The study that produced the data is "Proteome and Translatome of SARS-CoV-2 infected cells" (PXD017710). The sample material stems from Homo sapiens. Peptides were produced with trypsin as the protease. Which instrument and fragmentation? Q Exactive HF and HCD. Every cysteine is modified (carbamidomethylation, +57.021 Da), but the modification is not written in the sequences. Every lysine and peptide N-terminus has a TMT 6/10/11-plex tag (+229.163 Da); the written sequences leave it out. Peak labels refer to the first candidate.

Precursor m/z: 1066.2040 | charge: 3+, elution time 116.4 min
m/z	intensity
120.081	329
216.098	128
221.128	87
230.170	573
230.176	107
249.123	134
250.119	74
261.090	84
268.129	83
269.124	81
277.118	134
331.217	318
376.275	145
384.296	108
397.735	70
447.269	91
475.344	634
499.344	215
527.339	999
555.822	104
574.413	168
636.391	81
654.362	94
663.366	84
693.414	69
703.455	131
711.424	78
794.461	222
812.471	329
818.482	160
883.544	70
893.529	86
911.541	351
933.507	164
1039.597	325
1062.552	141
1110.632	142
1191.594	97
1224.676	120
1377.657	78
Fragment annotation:
120.081,imm. F
216.098,int(NT)
221.128,int(TF-CO)
230.170,whole tag
249.123,int(TF)
277.118,int(FE)
331.217,b1
475.344,y2
499.344,a3
527.339,b3
574.413,y3
693.414,b5-H2O
703.455,y4
711.424,b5
794.461,b6-H2O
812.471,b6
818.482,y5
883.544,a7
893.529,b7-H2O
911.541,b7
933.507,y6
1039.597,b8
1062.552,y7
1110.632,b9
1191.594,y8
1224.676,b10
1377.657,y10
Rank 1: TPVPSTVQANTFEFADAEEDDEVKV
Match confidence: secure, 99%
Mods: only the fixed ones | Theoretical neutral mass: 3195.5865 Da | Precursor error: +1.1 ppm | Bond coverage: 16 of 24 | From protein: Cdc42 effector protein 1 (CDC42EP1, Q00587) | Species: Homo sapiens | Order taken from the database: P2-V3, P4-S5, T11-A15, D16-A17, K24-V25